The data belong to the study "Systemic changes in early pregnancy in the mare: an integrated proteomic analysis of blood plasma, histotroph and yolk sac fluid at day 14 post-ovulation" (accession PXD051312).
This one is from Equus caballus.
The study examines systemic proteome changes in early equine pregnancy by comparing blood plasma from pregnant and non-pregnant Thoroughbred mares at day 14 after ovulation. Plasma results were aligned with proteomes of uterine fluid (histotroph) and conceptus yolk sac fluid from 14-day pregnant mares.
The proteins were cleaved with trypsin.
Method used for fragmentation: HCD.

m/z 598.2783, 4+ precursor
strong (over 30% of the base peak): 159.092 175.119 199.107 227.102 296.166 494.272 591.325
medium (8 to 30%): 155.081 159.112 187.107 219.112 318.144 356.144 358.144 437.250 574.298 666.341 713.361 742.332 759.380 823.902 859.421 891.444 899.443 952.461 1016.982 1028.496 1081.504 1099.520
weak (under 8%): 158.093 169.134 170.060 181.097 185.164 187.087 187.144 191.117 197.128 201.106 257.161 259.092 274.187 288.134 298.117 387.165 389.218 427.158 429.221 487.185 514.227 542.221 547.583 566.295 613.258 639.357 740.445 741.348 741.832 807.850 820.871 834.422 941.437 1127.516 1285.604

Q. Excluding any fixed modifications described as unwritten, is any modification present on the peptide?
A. No reportable modification.

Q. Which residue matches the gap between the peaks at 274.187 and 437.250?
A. A gap of 163.063 fits tyrosine (Y), residue mass 163.063.

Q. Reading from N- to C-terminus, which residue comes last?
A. It is arginine (R).

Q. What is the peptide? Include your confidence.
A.
1. MPEEWAEWFRHGGWPGYVR	0.99

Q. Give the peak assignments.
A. [(591.325, "y5"), (159.092, "imm(W)"), (494.272, "y4"), (296.166, "y5++"), (227.102, "int(PE)"), (199.107, "int(PE-CO)"), (175.119, "y1"), (356.144, "int(PEE)"), (759.380, "y12++"), (859.421, "y14++"), (1016.982, "y16++"), (1028.496, "y9"), (823.902, "y13++"), (952.461, "y15++"), (437.250, "y3"), (318.144, "int(PGY)"), (1081.504, "y17++"), (666.341, "y11++"), (574.298, "y5-NH3"), (891.444, "y8"), (155.081, "int(PG)"), (358.144, "b3"), (257.161, "y2-NH3"), (542.221, "int(PEEW)"), (274.187, "y2"), (487.185, "b4"), (387.165, "int(EWA)"), (613.258, "int(PEEWA)"), (201.106, "a2"), (158.093, "y1-NH3"), (259.092, "int(EE)"), (834.422, "y7")]

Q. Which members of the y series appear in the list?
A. y1, y2, y3, y4, y5, y7, y8, y9, y11, y12, y13, y14, y15, y16 and y17.